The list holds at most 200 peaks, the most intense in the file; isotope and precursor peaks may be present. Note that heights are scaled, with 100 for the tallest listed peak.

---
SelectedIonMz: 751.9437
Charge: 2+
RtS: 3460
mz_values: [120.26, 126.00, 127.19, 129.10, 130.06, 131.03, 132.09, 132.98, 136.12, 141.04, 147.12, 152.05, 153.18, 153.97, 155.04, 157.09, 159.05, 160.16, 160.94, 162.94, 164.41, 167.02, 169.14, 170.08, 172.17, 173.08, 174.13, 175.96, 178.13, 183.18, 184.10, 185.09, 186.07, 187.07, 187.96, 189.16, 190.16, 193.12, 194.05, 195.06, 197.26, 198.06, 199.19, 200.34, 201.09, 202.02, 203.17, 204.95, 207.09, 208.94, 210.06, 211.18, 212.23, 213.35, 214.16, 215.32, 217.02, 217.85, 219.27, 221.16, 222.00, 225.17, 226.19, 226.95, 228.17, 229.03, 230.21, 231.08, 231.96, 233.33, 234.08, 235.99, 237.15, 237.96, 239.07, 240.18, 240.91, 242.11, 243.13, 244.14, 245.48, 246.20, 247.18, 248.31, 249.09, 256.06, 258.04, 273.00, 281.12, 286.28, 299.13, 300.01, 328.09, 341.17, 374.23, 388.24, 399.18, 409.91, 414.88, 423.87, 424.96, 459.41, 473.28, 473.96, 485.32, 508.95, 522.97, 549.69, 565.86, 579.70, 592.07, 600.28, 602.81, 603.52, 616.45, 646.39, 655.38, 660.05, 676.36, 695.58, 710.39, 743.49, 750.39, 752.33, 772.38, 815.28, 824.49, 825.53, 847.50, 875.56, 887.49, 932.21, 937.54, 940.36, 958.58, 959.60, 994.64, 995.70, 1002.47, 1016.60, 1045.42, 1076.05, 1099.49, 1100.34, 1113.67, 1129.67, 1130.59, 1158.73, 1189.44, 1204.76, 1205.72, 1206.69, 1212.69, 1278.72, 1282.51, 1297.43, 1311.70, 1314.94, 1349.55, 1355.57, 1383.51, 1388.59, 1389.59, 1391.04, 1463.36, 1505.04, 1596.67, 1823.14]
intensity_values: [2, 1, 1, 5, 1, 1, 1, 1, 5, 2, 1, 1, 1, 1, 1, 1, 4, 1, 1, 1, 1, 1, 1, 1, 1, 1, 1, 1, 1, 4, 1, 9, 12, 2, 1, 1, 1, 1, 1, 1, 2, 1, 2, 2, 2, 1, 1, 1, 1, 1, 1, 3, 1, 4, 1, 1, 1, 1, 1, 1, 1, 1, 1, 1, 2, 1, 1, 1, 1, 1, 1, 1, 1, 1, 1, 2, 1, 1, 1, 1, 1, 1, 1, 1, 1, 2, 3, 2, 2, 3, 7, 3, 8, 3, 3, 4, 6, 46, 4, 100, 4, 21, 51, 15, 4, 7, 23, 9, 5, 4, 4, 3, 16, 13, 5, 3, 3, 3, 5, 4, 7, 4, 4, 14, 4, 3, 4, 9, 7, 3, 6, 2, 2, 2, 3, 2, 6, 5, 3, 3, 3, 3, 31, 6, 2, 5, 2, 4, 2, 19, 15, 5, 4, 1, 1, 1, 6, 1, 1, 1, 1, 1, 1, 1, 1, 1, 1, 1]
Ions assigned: 616.45 y6, 824.49 y8 +AH, 937.54 y9 +L, 994.64 y10 +G, 1204.76 y12 +PL, 602.81 y12²⁺, 186.07 b2 +NA, 299.13 b3 +L, 887.49 b9, 256.06 y2-H2O, 281.12 b3-H2O, 1099.49 b12-NH3, 549.69 b12-H2O²⁺, 1212.69 b13-NH3, 1311.70 b14-NH3, 1100.34 b12-NH3 iso1, 1205.72 y12 iso1
Interpretation: NALPLGLAHGATLVR (90%)
PTMs: none
Intensity explained: 21%
Cleavages seen: 6 of 14
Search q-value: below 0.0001

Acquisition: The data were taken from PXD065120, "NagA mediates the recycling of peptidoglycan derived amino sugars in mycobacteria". Sample: Mycolicibacterium smegmatis. Experimental condition: material: whole cells; medium: Middlebrook 7H9; time: mid-exponential phase (OD600 0.8); genotype: nagA deletion mutant. Protease: trypsin. Spectra were acquired on Orbitrap Fusion. Fragment m/z values are accurate only to about 0.5.